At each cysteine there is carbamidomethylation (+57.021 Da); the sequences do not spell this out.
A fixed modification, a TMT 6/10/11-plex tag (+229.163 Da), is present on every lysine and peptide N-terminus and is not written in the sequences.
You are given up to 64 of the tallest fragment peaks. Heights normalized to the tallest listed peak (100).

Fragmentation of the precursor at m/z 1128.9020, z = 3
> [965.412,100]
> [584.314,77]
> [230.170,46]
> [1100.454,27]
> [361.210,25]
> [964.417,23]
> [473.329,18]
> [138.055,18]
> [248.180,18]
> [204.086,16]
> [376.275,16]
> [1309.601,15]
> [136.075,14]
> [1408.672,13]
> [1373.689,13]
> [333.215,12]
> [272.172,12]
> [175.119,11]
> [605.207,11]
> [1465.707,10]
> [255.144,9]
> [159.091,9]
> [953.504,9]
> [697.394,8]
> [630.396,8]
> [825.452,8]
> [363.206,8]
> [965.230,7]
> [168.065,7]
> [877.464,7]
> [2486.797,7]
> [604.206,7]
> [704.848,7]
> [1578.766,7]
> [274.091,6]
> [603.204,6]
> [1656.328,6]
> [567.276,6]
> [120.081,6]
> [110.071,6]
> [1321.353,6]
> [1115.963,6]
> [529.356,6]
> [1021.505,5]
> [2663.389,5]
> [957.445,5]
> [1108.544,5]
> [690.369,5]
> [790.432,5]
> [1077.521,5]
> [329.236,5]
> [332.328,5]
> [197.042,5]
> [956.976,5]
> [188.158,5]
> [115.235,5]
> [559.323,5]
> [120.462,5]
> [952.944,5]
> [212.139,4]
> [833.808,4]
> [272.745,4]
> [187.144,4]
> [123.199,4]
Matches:
  VSITCSGSSSNVGLGNYVSWFQQIPGSAPR [99%]
Modifications: only the fixed ones | Calculated monoisotopic mass: 3383.6771 Da | Bond coverage: 18 of 29 | Observed mass: 3383.684 Da
Fragment ions: y1 at 175.119; y2 at 272.172; y6 at 584.314; y7 at 697.394; y8 at 825.452; y9 at 953.504; y12 at 1373.689; b1 at 329.236; b3 at 529.356; b4 at 630.396; b5 at 790.432; b6 at 877.464; b8 at 1021.505; b9 at 1108.544; b11 at 1309.601; b12 at 1408.672; b13 at 1465.707; b14 at 1578.766; y2-NH3 at 255.144; y6-NH3 at 567.276; F immonium at 120.081; Y immonium at 136.075; W immonium at 159.091; tag ion at 230.170

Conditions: Organism: Bos taurus. The study asks how the plasma proteome of dairy cows changes during the transition from late pregnancy to early lactation, and whether it differs between over-conditioned (high body condition score) and normal cows. Plasma from 5 cows per group at days -49, +7 and +21 relative to calving was measured by TMT 10plex quantitative proteomics, with a pooled internal standard in each plex. Peptides were produced with trypsin as the protease. For these measurements the instrument was Q Exactive Plus.